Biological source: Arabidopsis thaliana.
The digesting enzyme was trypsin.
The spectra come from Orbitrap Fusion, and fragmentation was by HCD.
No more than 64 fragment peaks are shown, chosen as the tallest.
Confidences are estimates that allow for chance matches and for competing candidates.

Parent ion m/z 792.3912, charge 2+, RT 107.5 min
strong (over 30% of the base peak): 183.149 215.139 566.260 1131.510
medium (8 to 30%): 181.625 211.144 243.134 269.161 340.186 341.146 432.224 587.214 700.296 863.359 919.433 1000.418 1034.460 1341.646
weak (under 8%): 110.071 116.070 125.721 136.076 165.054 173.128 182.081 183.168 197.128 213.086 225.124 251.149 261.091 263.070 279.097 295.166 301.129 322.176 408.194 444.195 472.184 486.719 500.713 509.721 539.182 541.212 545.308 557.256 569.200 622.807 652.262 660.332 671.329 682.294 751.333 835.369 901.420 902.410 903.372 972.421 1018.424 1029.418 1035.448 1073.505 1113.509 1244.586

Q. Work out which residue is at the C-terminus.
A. L/I = leucine or isoleucine.

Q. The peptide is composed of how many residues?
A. 13 residues.

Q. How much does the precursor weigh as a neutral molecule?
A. Result 1582.768 Da; calc: (m/z − 1.00728) × 2.

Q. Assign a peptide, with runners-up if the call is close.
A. EIPIPDQMDIYHL - 99%

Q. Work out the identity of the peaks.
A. H immonium (110.071), Y immonium (136.076), IP-28 internal (183.149), IP internal (211.144), PD internal (213.086), a2 (215.139), b2-18 (225.124), b2 (243.134), y2-18 (251.149), y2 (269.161), YH internal (301.129), b3-18 (322.176), b3 (340.186), PDQ internal (341.146), y3 (432.224), PDQM internal (472.184), y4 (545.308), y9-18^2 (557.256), y9^2 (566.260), PDQMD internal (587.214), y10^2 (622.807), y5 (660.332), y11^2 (671.329), PDQMDI internal (700.296), y7-18 (901.420), y7-17 (902.410), y7 (919.433), y8 (1034.460), y9-18 (1113.509), y9 (1131.510), y10 (1244.586), y11 (1341.646)

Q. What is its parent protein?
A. ABC transporter F family member 1 (ABCF1, Q9FJH6), residues 118 to 130.

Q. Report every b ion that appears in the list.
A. b2 and b3.